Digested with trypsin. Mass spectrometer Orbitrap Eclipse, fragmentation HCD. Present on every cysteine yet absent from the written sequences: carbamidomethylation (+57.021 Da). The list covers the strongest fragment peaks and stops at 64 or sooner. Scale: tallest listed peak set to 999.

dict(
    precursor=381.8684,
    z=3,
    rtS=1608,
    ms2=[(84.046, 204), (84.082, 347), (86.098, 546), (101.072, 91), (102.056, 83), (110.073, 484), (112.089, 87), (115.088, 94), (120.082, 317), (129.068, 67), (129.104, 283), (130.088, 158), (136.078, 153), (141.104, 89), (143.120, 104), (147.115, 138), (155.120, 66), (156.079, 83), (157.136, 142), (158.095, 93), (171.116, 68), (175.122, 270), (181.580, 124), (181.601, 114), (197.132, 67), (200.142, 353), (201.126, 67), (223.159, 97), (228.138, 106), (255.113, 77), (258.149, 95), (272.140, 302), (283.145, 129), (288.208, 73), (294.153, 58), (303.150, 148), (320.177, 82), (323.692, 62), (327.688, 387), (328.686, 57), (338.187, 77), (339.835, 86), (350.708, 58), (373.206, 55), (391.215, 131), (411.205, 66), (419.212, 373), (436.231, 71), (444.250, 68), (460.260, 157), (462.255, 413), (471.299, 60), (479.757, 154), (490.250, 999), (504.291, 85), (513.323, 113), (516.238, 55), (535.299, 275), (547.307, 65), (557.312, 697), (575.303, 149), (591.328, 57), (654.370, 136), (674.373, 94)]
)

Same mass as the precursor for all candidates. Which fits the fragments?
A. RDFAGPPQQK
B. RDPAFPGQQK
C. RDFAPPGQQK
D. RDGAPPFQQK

C

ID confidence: near certain, 99%
Marked peaks:
Imm-Q-17	84.046
Imm-K-17	84.082
Imm-Q	101.072
Imm-R-17	112.089
Imm-F	120.082
y1-18	129.104
y1-17	130.088
y1	147.115
b2-17	255.113
y2-17	258.149
b2	272.140
int(PGQ)	283.145
b5^2	294.153
y6^2	327.688
a3	391.215
int(PGQQ)	411.205
b3	419.212
y4	460.260
a4	462.255
b4	490.250
y5	557.312
y6	654.370